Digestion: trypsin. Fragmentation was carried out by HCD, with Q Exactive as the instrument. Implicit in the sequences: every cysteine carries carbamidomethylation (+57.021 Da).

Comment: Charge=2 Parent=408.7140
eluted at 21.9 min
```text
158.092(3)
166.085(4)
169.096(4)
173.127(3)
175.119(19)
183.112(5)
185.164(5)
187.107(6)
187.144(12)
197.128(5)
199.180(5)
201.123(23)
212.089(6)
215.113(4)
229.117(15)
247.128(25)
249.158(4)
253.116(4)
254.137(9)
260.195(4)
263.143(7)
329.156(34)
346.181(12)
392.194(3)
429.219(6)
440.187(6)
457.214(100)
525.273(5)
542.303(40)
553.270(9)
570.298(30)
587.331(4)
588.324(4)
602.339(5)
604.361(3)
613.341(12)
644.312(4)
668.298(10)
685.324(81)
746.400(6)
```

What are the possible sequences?
RGDQLDL
Estimated confidence: 0.99

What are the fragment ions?
229.117 y2-H2O; 247.128 y2; 329.156 b3; 429.219 a4; 440.187 b4-NH3; 457.214 b4; 542.303 a5; 553.270 b5-NH3; 570.298 b5; 668.298 b6-NH3; 685.324 b6